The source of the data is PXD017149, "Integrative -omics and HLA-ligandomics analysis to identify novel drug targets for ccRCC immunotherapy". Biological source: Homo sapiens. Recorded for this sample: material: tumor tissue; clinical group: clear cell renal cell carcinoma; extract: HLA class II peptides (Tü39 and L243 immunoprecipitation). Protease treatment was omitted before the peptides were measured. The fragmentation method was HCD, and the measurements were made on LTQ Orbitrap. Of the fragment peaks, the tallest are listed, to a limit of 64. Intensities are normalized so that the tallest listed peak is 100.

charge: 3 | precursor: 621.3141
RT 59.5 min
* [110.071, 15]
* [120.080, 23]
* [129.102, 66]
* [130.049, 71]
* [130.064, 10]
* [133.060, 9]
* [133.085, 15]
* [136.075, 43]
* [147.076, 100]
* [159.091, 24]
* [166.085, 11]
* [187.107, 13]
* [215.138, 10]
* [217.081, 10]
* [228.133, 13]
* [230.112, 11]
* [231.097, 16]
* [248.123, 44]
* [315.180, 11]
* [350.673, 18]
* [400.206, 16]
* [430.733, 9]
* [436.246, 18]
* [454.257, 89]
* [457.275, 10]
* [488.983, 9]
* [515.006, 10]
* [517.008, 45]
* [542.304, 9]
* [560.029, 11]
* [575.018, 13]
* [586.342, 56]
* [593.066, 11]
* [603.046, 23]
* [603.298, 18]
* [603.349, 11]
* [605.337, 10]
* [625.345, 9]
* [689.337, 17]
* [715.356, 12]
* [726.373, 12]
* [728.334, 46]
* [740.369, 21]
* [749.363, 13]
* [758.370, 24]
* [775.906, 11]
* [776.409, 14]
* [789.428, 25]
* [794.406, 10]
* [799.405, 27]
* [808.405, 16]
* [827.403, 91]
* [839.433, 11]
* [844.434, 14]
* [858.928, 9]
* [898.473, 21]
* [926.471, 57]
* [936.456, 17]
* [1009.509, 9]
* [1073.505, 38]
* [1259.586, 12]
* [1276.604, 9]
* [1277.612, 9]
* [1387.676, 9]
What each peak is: imm(F) 120.08, y1-NH3 130.05, imm(Y) 136.08, y1 147.08, imm(W) 159.09, int(QV) 228.13, y2-H2O 230.11, y2-NH3 231.10, y2 248.12, int(WK) 315.18, int(KQVT) 457.28, int(WKQV) 542.30, y5 603.35, b6 728.33, b12-H2O²⁺ 749.36, b12²⁺ 758.37, y6 789.43, a7 799.41, b7 827.40, y13²⁺ 844.43, a8 898.47, b8 926.47, y7 936.46, b9-CH4SO 1009.51, b9 1073.51, b10 1259.59, b11 1387.68
Top hit: SSSRFYVVM[Oxidation]WKQVTQ
Confidence: very high
Competing matches: none found
Modified residues: oxidation on M9
Elemental formula: C84H128N22O24S
Precursor mass error: +0.7 ppm
Explained intensity: 54%
Bond coverage: 10 of 14
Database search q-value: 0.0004
Neutral mass: 1860.920 Da